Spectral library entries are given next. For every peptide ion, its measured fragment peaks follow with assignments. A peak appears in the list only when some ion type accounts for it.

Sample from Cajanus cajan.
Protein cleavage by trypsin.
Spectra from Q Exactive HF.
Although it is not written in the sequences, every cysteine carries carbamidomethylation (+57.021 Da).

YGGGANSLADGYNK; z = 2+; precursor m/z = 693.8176
{130.086, 14} (y1-NH3)
{136.076, 100} (imm Y)
{147.113, 9} (y1)
{158.092, 3} (internal AN-CO)
{172.072, 4} (internal GGG)
{186.087, 9} (internal AN)
{193.097, 13} (a2)
{201.124, 2} (internal SL)
{221.092, 25} (b2)
{243.109, 15} (internal GAN)
{244.129, 10} (y2-NH3)
{261.155, 20} (y2)
{278.113, 8} (b3)
{307.140, 4} (a4)
{335.135, 4} (b4)
{336.120, 2} (internal DGY)
{424.219, 9} (y3)
{481.241, 44} (y4)
{503.189, 5} (b6-NH3)
{596.267, 30} (y5)
{667.304, 44} (y6)
{780.390, 24} (y7)
{867.420, 35} (y8)
{964.441, 5} (y9-NH3)
{981.465, 19} (y9)
{1052.500, 3} (y10)
{1109.525, 4} (y11)
{1166.548, 14} (y12)
{1223.562, 11} (y13)
Match probability: 0.99

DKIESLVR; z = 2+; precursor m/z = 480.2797
{158.092, 13} (y1-NH3)
{175.119, 42} (y1)
{185.164, 8} (internal LV-CO)
{201.123, 5} (internal SL)
{213.160, 4} (internal LV)
{215.138, 9} (internal IE-CO)
{226.119, 43} (b2-H2O)
{227.103, 6} (b2-NH3)
{243.134, 5} (internal IE)
{244.129, 18} (b2)
{257.161, 6} (y2-NH3)
{312.155, 6} (internal IES-H2O)
{330.165, 6} (internal IES)
{339.202, 9} (b3-H2O)
{357.213, 9} (b3)
{387.271, 5} (y3)
{422.766, 4} (y7++)
{474.303, 34} (y4)
{585.334, 11} (y5-H2O)
{603.346, 91} (y5)
{716.430, 100} (y6)
Match probability: 0.95
Runners-up: DKLESLVR | 0.05

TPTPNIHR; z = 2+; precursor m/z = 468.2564
{171.113, 36} (a2)
{175.119, 38} (y1)
{199.107, 27} (b2)
{295.151, 5} (y2-NH3)
{312.178, 7} (y2)
{318.681, 16} (y5++)
{369.205, 6} (y6++)
{425.261, 7} (y3)
{539.304, 9} (y4)
{636.357, 100} (y5)
{737.403, 22} (y6)
Match probability: 0.99

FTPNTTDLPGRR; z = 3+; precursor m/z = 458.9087
{175.119, 75} (y1)
{184.108, 9} (internal PN-CO)
{212.103, 27} (internal PN)
{216.098, 8} (internal NT)
{217.082, 9} (internal TD)
{221.129, 70} (a2)
{231.113, 8} (b2-H2O)
{243.151, 27} (y4++)
{249.123, 22} (b2)
{299.693, 88} (y5++)
{313.151, 10} (internal TPN)
{376.204, 8} (y10+++)
{407.730, 10} (y7++)
{424.266, 9} (internal LPGR)
{468.269, 23} (y4-NH3)
{485.294, 31} (y4)
{506.271, 11} (y9-H2O++)
{506.762, 28} (y9-NH3++)
{515.276, 63} (y9++)
{529.227, 22} (internal PNTTD)
{554.796, 10} (y10-H2O++)
{563.802, 100} (y10++)
{581.352, 21} (y5-NH3)
{598.379, 32} (y5)
{696.375, 9} (y6-NH3)
{797.427, 8} (y7-NH3)
Match probability: 0.99

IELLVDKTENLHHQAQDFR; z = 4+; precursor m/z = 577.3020
{158.093, 4} (y1-NH3)
{175.119, 22} (y1)
{199.181, 23} (internal LL-CO)
{215.139, 78} (a2)
{225.124, 8} (b2-H2O)
{227.175, 20} (internal LL)
{243.134, 56} (b2)
{244.129, 9} (internal DK)
{266.125, 4} (internal HQ)
{322.188, 100} (y2)
{356.219, 12} (b3)
{451.218, 12} (y7++)
{519.747, 3} (y8++)
{613.306, 8} (y15+++)
{636.308, 18} (y5)
{688.824, 4} (y11-H2O++)
{747.343, 4} (y6-NH3)
{748.356, 17} (y12++)
{748.855, 17} (y12++ isotope)
{764.368, 25} (y6)
{812.406, 11} (y13++)
{812.905, 12} (y13++ isotope)
{869.914, 19} (y14++)
{901.428, 33} (y7)
{910.945, 4} (y15-NH3++)
{919.448, 14} (y15++)
{975.995, 4} (y16++)
{1038.489, 14} (y8)
Match probability: 0.99

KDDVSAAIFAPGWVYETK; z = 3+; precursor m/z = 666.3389
{136.076, 20} (imm Y)
{147.113, 11} (y1)
{155.082, 19} (internal PG)
{159.092, 36} (imm W)
{226.119, 4} (b2-H2O)
{230.150, 4} (y2-H2O)
{244.108, 9} (internal GW)
{244.129, 4} (b2)
{248.161, 36} (y2)
{261.158, 3} (internal IF)
{293.114, 6} (internal YE)
{341.162, 39} (internal PGW)
{359.155, 5} (b3)
{359.193, 11} (y3-H2O)
{377.203, 9} (y3)
{394.160, 4} (internal YET)
{440.229, 25} (internal PGWV)
{458.225, 9} (b4)
{490.248, 27} (y8++)
{540.266, 47} (y4)
{598.286, 4} (b6-H2O)
{603.292, 17} (internal PGWVY)
{616.294, 22} (b6)
{639.336, 22} (y5)
{659.337, 10} (a7)
{669.319, 13} (b7-H2O)
{687.331, 89} (b7)
{732.336, 11} (internal PGWVYE)
{772.422, 10} (a8)
{782.408, 9} (b8-H2O)
{800.415, 100} (b8)
{825.414, 15} (y6)
{882.437, 39} (y7)
{947.483, 23} (b9)
{961.479, 10} (y8-H2O)
{979.489, 98} (y8)
{1018.516, 5} (b10)
{1050.528, 9} (y9)
{1197.587, 10} (y10)
Match probability: 0.99